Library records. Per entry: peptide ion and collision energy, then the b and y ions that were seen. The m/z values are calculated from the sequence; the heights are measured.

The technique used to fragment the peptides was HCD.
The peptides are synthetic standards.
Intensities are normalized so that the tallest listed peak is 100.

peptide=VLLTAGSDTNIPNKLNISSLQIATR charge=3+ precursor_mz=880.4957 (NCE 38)
[175.119, 20] <y1>
[213.160, 100] <b2>
[276.167, 7] <y2>
[326.244, 8] <b3>
[347.204, 14] <y3>
[427.292, 3] <b4>
[460.288, 13] <y4>
[588.346, 11] <y5>
[672.404, 4] <y12^2+>
[701.430, 8] <y6>
[769.433, 4] <b15^2+>
[777.952, 10] <y14^2+>
[788.462, 19] <y7>
[834.494, 2] <y15^2+>
[858.457, 2] <b9>
[875.495, 54] <y8>
[988.579, 21] <y9>
[999.553, 2] <y18^2+>
[1071.579, 2] <y20^2+>
[1102.621, 50] <y10>
[1157.622, 2] <y22^2+>
[1215.706, 31] <y11>
[1343.801, 6] <y12>
[1457.844, 7] <y13>
[1537.858, 11] <b15>
[1554.896, 74] <y14>
[1667.980, 3] <y15>
[1782.023, 2] <y16>

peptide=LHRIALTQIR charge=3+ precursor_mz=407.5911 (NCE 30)
[175.119, 10] <y1>
[204.129, 5] <b3^2+>
[251.150, 6] <b2>
[259.158, 2] <y4^2+>
[260.671, 4] <b4^2+>
[288.203, 7] <y2>
[296.190, 23] <b5^2+>
[352.732, 5] <b6^2+>
[403.256, 2] <b7^2+>
[407.251, 13] <b3>
[416.262, 16] <y3>
[467.285, 2] <b8^2+>
[485.811, 27] <y8^2+>
[517.309, 40] <y4>
[520.335, 2] <b4>
[554.341, 100] <y9^2+>
[591.373, 15] <b5>
[630.393, 13] <y5>
[701.430, 8] <y6>
[704.457, 4] <b6>
[814.515, 5] <y7>

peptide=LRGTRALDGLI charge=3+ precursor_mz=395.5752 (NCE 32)
[132.102, 32] <y1>
[270.192, 1] <b2>
[292.685, 5] <b5^2+>
[328.204, 2] <b6^2+>
[384.746, 2] <b7^2+>
[442.259, 87] <b8^2+>
[470.770, 100] <b9^2+>
[527.312, 14] <b10^2+>
[757.457, 2] <y7>
[940.532, 4] <b9>

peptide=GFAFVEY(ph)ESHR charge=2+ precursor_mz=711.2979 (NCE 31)
[175.119, 22] <y1>
[205.097, 51] <b2>
[276.134, 70] <b3>
[312.178, 3] <y2>
[386.145, 2] <y5^2+>
[399.210, 11] <y3>
[423.203, 16] <b4>
[450.666, 8] <y6^2+>
[500.200, 28] <y7^2+>
[522.271, 2] <b5>
[528.253, 11] <y4>
[573.734, 25] <y8^2+>
[609.253, 17] <y9^2+>
[682.787, 3] <y10^2+>
[771.282, 38] <y5>
[900.325, 89] <y6>
[999.393, 100] <y7>
[1146.462, 35] <y8>
[1217.499, 17] <y9>

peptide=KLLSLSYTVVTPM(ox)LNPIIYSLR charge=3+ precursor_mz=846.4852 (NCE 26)
[175.119, 2] <y1>
[288.203, 1] <y2>
[355.270, 3] <b3>
[375.235, 6] <y3>
[431.263, 10] <y7^2+>
[453.768, 1] <b8^2+>
[488.285, 3] <y8^2+>
[503.303, 3] <b9^2+>
[538.298, 12] <y4>
[552.837, 3] <b10^2+>
[555.386, 4] <b5>
[603.361, 13] <b11^2+>
[642.419, 2] <b6>
[651.382, 10] <y5>
[666.871, 100] <y11^2+>
[717.395, 20] <y12^2+>
[725.405, 3] <b13^2+>
[764.466, 3] <y6>
[781.947, 1] <b14^2+>
[805.482, 4] <b7>
[816.463, 2] <y14^2+>
[838.968, 2] <b15^2+>
[861.519, 59] <y7>
[906.529, 9] <b8>
[975.562, 24] <y8>
[1005.598, 27] <b9>
[1088.646, 15] <y9>
[1104.666, 25] <b10>
[1205.714, 46] <b11>
[1235.682, 5] <y10>
[1332.734, 39] <y11>
[1433.782, 6] <y12>
[1449.802, 2] <b13>
[1532.850, 1] <y13>
[1676.929, 2] <b15>